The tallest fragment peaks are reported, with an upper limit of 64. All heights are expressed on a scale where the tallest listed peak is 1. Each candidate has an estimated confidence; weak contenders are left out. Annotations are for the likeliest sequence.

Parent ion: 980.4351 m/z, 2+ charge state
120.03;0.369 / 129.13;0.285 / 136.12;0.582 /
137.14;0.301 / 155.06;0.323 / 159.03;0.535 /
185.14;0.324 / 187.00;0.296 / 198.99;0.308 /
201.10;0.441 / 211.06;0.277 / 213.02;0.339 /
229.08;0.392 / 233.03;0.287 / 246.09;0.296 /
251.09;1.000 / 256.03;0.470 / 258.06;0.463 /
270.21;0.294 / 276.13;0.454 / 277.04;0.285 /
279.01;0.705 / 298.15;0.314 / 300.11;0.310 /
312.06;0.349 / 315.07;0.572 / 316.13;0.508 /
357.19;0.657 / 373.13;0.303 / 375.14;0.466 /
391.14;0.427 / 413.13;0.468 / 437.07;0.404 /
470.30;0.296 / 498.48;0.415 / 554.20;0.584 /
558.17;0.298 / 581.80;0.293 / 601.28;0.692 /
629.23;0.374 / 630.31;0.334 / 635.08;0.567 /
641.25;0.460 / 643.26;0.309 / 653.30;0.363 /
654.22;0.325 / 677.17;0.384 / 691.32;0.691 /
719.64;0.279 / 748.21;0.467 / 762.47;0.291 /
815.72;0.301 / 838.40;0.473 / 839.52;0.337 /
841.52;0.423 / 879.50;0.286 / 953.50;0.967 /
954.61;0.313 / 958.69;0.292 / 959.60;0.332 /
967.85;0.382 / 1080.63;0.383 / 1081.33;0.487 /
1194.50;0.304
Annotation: 120.03 = immonium F; 129.13 = y_1-H2O; 136.12 = immonium Y; 251.09 = a_2; 276.13 = y_2; 279.01 = b_2; 391.14 = y_3; 437.07 = b_4; 554.20 = y_4; 653.30 = b_6; 691.32 = y_5; 762.47 = y_12++; 838.40 = y_6; 841.52 = y_14++; 879.50 = b_8; 953.50 = y_7; 954.61 = y_7 isotope; 1081.33 = y_8; 1194.50 = y_9
First choice: DYGTDTILQDFHYDEK, 99%
Mods: none
Molecular formula: C87H122N20O32
Precursor mass error: +1.1 ppm
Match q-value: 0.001
Organism: Saccharomyces cerevisiae
Measured neutral mass: 1958.856 Da

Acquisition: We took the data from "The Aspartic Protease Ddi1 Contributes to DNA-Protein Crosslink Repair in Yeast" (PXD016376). Sample: Saccharomyces cerevisiae. Sample details: material: chromatin fraction. Proteolysis was carried out with trypsin. Acquisition: HCD on Orbitrap Fusion. The fragment scans are low resolution (about ±0.5 m/z).